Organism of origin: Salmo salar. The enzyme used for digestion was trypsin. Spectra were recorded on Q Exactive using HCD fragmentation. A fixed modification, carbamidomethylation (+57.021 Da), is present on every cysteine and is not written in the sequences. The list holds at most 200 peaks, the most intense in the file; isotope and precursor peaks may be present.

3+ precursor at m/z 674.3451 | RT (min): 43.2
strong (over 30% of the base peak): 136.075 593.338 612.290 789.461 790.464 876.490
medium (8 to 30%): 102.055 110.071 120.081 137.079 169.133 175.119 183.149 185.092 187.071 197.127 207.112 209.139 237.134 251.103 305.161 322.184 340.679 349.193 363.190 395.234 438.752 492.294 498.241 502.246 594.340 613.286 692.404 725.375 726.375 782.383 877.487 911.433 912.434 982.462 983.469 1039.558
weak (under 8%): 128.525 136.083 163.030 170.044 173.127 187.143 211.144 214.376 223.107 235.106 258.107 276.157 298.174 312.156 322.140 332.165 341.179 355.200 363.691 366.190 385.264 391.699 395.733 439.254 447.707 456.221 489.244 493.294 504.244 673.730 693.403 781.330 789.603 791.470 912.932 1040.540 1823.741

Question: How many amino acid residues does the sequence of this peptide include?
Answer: Residue count: 18.

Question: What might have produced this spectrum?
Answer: HVFNNIGEAYSPVTGIFR 0.99

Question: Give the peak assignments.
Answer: y1 (175.119), y2 (322.184), y4 (492.294), y5 (593.338), y6 (692.404), y7 (789.461), y7++ (395.234), y8 (876.490), y8++ (438.752), y9 (1039.558), b2 (237.134), b4 (498.241), b5 (612.290), b6 (725.375), b6++ (363.190), b7 (782.383), b7++ (391.699), b8 (911.433), b8++ (456.221), b9 (982.462), y2-NH3 (305.161), b3-H2O (366.190), b8-NH3++ (447.707), a2 (209.139), internal PV-CO (169.133), internal SP (185.092), internal GE (187.071), internal PV (197.127), internal AY-CO (207.112), internal YS-CO (223.107), internal AY (235.106), internal YS (251.103), internal GEA (258.107), internal PVT (298.174), internal AYS (322.140), internal FNNI (489.244), immonium E (102.055), immonium H (110.071), immonium F (120.081), immonium Y (136.075), immonium Y 13C (137.079), b6++ 13C (363.691), y7++ 13C (395.733), y8++ 13C (439.254), y4 13C (493.294), y5 13C (594.340), y6 13C (693.403), b6 13C (726.375), y7 13C (790.464), y7 13C2 (791.470), y8 13C (877.487), b8 13C (912.434), b9 13C (983.469)